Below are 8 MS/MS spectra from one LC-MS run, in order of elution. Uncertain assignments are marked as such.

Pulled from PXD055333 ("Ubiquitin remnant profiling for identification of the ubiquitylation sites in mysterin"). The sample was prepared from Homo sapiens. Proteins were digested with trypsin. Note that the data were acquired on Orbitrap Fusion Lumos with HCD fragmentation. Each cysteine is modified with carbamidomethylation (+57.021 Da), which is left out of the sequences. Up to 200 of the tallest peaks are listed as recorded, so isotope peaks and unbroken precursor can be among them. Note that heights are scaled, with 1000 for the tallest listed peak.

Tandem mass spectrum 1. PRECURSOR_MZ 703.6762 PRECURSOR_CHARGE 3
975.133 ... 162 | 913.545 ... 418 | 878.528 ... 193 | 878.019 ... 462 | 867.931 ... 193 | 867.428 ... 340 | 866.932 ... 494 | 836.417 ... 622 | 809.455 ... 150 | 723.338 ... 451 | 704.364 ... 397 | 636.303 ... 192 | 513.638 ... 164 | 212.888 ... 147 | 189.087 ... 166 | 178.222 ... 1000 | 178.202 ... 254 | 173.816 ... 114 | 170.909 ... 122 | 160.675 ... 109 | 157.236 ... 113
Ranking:
1. TSSTPK[+114.0429]TNNDILSSCEIK: 90%
PTMs: a diglycine remnant of ubiquitin on K6; Monoisotopic mass: 2108.0056 Da; Explained intensity: 39%; Backbone bonds with an ion: 5 of 17; Source protein: Syntaxin-binding protein 4 (STXBP4, Q6ZWJ1); Protein's organism: Homo sapiens
Explained peaks: 836.42 y7, 866.93 y14++, 723.34 y6, 867.43 y14++ 13C, 867.93 y14++ 13C2, 636.30 y5, 189.09 b2

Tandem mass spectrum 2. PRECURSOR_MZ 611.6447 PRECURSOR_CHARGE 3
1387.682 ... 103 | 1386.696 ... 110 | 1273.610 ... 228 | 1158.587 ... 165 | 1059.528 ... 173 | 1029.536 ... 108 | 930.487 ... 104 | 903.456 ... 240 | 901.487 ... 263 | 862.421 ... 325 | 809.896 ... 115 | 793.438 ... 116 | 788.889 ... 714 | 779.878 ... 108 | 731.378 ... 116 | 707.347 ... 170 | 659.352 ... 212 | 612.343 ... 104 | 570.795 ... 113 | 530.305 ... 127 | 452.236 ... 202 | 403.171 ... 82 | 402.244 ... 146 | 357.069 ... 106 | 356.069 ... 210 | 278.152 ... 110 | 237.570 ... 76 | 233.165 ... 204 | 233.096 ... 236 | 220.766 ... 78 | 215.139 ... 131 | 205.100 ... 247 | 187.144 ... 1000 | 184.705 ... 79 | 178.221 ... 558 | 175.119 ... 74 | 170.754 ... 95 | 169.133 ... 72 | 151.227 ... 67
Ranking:
1. TITMLDEQK[+114.0429]EQLNR: 99%
PTMs: a diglycine remnant of ubiquitin on K9; Monoisotopic mass: 1831.9098 Da; Explained intensity: 44%; Backbone bonds with an ion: 10 of 13; Source protein: Synaptosomal-associated protein 23 (SNAP23, O00161); Protein's organism: Homo sapiens
Explained peaks: 187.14 a2, 901.49 y6, 205.10 internal TM-CO, 233.10 internal TM, 1273.61 y9, 659.35 y5, 1158.59 y8, 402.24 y3, 215.14 b2, 530.31 y4, 809.90 y12++, 570.80 y8-H2O++, 1386.70 y10, 1029.54 y7, 175.12 y1

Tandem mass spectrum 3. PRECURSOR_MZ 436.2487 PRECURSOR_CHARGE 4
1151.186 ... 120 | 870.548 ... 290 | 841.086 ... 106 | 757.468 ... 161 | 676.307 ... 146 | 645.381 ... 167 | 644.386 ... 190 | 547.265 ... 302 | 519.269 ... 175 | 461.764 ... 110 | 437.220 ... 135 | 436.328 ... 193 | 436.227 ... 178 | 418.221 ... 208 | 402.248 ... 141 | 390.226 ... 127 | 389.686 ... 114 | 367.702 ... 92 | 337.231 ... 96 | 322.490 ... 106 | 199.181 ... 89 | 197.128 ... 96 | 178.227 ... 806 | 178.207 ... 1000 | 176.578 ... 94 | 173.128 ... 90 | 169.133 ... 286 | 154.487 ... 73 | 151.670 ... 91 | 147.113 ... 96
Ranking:
1. RGGFEEPVLLK[+114.0429]NIR: 99%
PTMs: a diglycine remnant of ubiquitin on K11; Monoisotopic mass: 1740.9635 Da; Explained intensity: 30%; Backbone bonds with an ion: 7 of 13; Source protein: Deoxynucleoside triphosphate triphosphohydrolase SAMHD1 (SAMHD1, Q9Y3Z3); Protein's organism: Homo sapiens
Explained peaks: 547.27 b5, 870.55 y6, 418.22 b4, 644.39 y4, 519.27 a5, 757.47 y5, 676.31 b6, 402.25 y3, 390.23 a4

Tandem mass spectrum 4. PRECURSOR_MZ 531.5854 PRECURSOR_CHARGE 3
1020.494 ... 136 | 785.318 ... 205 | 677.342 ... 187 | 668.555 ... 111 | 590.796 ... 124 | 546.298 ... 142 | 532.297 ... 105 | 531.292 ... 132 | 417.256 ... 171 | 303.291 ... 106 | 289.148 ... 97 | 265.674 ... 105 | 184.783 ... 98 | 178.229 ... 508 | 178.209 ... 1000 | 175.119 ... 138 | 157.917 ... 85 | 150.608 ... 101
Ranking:
1. QAEMLDDLMEK[+114.0429]R: 90%
PTMs: a diglycine remnant of ubiquitin on K11; Monoisotopic mass: 1591.7334 Da; Explained intensity: 24%; Backbone bonds with an ion: 4 of 11; Source protein: Adenylate kinase 2, mitochondrial (AK2, P54819); Protein's organism: Homo sapiens
Explained peaks: 785.32 b7-H2O, 677.34 y4, 417.26 y2, 546.30 y3, 175.12 y1

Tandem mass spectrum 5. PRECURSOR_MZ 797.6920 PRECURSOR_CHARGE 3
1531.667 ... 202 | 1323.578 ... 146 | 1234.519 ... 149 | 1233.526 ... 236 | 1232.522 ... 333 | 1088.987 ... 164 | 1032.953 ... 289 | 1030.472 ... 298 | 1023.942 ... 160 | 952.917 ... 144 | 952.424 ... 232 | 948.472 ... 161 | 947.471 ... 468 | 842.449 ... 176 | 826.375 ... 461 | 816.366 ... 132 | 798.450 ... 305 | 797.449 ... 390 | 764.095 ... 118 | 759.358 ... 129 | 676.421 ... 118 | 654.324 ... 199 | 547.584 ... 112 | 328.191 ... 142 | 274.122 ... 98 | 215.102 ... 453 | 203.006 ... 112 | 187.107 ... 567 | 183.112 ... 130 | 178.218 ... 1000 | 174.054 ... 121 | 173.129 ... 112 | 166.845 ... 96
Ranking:
1. DVLCGTDVGK[+114.0429]SDGFGDFSCLK: 90%
PTMs: a diglycine remnant of ubiquitin on K10; Monoisotopic mass: 2390.0519 Da; Explained intensity: 48%; Backbone bonds with an ion: 8 of 20; Source protein: Transcriptional repressor NF-X1 (NFX1, Q12986); Protein's organism: Homo sapiens
Explained peaks: 187.11 a2, 826.38 y7, 215.10 b2, 1232.52 y11, 1030.47 y9, 1233.53 y11 13C, 952.42 y17++, 1531.67 y13, 654.32 y5, 1088.99 y19++, 1023.94 y18-NH3++, 1234.52 y11 13C2, 952.92 y17++ 13C, 328.19 b3, 274.12 internal LC

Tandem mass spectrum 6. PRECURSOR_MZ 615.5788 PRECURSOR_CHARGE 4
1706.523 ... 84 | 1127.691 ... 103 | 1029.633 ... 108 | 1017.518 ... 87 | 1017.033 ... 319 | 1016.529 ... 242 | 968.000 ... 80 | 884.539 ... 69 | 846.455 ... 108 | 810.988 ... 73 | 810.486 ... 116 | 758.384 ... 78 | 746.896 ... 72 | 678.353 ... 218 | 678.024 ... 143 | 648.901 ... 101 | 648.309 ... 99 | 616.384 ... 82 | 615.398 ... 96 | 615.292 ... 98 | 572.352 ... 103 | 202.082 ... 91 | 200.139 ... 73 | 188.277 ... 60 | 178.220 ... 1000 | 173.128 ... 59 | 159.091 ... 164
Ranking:
1. LSNLPGWSLKDGNAFLDK[+114.0429]ELK: 30%
2. LSNLPGWSLK[+114.0429]DGNAFLDKELK: 20%
3. LSNLPGWSLKDGNAFLDKELK[+114.0429]: 5%
4. something else: 45%
Explained peaks under the best match: 1017.03 y17++ 13C, 1016.53 y17++, 678.35 y17+++ 13C, 159.09 imm(W), 678.02 y17+++, 846.46 y14++, 968.00 y16++, 173.13 a2

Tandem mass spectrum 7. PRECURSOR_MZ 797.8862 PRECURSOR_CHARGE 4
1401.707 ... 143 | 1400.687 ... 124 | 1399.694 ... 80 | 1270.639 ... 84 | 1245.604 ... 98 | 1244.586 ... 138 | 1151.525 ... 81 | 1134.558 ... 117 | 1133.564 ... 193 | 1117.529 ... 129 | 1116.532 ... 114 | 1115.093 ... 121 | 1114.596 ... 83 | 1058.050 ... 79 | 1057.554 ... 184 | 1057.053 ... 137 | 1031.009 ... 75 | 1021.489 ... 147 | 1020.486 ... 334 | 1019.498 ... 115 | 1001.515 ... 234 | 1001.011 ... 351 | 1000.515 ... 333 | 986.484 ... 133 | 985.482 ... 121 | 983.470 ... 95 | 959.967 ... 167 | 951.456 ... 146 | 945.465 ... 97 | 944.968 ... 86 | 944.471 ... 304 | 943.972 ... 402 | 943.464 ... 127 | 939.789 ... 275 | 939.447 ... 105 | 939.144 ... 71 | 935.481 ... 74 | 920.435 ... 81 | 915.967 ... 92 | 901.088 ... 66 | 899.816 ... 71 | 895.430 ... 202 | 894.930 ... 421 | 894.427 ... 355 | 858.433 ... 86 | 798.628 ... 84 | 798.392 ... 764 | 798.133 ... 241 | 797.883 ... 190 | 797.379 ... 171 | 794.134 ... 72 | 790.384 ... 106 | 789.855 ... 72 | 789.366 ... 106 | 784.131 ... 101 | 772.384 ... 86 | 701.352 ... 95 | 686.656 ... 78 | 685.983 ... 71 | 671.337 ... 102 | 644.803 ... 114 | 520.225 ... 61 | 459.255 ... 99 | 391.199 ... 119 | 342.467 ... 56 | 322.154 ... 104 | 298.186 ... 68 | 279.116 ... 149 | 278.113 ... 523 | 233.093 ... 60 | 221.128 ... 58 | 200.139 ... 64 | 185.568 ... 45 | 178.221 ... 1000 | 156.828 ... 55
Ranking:
1. K[+114.0429]MDEYVASLHLPSFDAHLTELTDDQAK: 90%
PTMs: a diglycine remnant of ubiquitin on K1; Monoisotopic mass: 3187.5132 Da; Explained intensity: 32%; Backbone bonds with an ion: 8 of 26; Source protein: S-adenosylhomocysteine hydrolase-like protein 1 (AHCYL1, O43865); Protein's organism: Homo sapiens
Explained peaks: 894.93 y16++ 13C, 894.43 y16++, 1020.49 y9, 798.13 prec++++ 13C, 895.43 y16++ 13C2, 1133.56 y10, 797.88 prec++++, 959.97 b16++, 1021.49 y9 13C, 951.46 b16-NH3++, 1401.71 b11, 1117.53 y10-NH3 13C, 1134.56 y10 13C, 1019.50 y18++, 644.80 b10++, 1116.53 y10-NH3, 790.38 y7, 671.34 y12++, 701.35 b11++, 772.38 y7-H2O, 1270.64 y11, 1151.53 b9, 685.98 b17+++, 200.14 y2-H2O

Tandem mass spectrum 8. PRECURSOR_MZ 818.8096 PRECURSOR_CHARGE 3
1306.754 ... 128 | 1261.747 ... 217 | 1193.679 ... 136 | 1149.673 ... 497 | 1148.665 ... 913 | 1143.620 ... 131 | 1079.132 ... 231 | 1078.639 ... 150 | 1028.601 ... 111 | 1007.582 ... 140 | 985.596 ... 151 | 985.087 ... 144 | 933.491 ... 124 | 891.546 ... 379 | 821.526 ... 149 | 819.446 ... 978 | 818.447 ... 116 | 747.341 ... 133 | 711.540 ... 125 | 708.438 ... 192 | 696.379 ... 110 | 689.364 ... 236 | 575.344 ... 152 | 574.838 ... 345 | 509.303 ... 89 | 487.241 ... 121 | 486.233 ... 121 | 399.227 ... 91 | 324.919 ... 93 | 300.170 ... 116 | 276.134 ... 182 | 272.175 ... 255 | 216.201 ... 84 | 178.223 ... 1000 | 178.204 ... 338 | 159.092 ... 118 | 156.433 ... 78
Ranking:
1. WLGEPIK[+114.0429]AAILPTSIFLTNKK: 90%
PTMs: a diglycine remnant of ubiquitin on K7; Monoisotopic mass: 2453.4046 Da; Explained intensity: 42%; Backbone bonds with an ion: 5 of 20; Source protein: Protein arginine N-methyltransferase 5 (PRMT5, O14744); Protein's organism: Homo sapiens
Explained peaks: 1148.67 y10, 1149.67 y10 13C, 574.84 y10++, 272.18 a2, 1261.75 y11, 708.44 internal PIK[+114.0429]AAI, 575.34 y10++ 13C, 985.60 y17++ 13C, 985.09 y17++, 1193.68 b10, 1306.75 b11, 486.23 b4, 159.09 imm(W), 300.17 b2, 696.38 b6, 399.23 internal LPTS